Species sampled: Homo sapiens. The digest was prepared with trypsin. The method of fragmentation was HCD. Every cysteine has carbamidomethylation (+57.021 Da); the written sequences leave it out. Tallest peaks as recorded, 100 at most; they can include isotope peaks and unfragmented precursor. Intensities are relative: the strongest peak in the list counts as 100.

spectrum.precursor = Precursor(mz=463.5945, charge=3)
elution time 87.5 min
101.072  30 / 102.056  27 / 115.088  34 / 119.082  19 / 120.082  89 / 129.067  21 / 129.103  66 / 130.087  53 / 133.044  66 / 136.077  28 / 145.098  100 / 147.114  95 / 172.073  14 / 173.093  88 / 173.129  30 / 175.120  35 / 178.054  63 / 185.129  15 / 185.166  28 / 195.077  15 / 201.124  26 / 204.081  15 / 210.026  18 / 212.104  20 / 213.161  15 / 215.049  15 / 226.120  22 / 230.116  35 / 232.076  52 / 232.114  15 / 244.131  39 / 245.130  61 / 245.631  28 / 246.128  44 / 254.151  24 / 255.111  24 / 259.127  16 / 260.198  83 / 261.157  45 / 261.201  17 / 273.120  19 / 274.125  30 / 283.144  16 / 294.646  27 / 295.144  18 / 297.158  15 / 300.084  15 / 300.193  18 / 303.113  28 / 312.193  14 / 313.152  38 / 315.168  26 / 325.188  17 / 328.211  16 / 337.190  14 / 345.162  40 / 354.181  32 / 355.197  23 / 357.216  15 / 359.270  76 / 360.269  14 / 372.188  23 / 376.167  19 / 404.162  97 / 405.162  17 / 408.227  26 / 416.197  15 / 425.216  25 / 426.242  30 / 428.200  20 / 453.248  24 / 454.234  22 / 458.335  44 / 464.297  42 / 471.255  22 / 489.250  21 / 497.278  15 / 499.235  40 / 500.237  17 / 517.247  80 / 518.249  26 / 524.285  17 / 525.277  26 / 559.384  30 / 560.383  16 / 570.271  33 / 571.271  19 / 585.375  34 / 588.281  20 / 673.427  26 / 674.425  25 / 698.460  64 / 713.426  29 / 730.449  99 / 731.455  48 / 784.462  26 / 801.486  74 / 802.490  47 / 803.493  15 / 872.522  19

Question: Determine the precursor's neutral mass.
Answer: Subtract 1.00728 from the m/z and multiply the result by 3: 1387.762 Da.

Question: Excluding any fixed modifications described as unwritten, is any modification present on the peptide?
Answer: None.

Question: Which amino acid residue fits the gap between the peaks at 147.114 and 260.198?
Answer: Measured gap 113.084 versus residue mass 113.084: a match to leucine or isoleucine (L/I).

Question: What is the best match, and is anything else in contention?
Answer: TAACLAAGNTVVIK
How sure: 0.99

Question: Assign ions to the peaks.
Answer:
129.103  y1-18
130.087  y1-17
133.044  immonium C(cam)
145.098  a2
147.114  y1
173.093  b2
226.120  b3-18
244.131  b3
255.111  internal GNT-18
260.198  y2
261.201  y2 M+1
273.120  internal GNT
297.158  internal NTV-18
300.193  internal TVV
303.113  internal AAC
315.168  internal NTV
328.211  y6-18^2+
345.162  internal ACL
357.216  y7-17^2+
359.270  y3
372.188  internal GNTV
376.167  a4
404.162  b4
405.162  b4 M+1
416.197  internal AACL
458.335  y4
489.250  a5
499.235  b5-18
500.237  b5-18 M+1
517.247  b5
518.249  b5 M+1
559.384  y5
560.383  y5 M+1
570.271  b6-18
571.271  b6-18 M+1
588.281  b6
673.427  y6
713.426  y7-17
730.449  y7
731.455  y7 M+1
784.462  y8-17
801.486  y8
802.490  y8 M+1
803.493  y8 M+2
872.522  y9

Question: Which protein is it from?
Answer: Cytosolic 10-formyltetrahydrofolate dehydrogenase (ALDH1L1, O75891), residues 584 to 597.

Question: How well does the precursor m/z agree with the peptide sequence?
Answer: Taking 463.5904 as the calculated m/z, the error equals +8.9 ppm.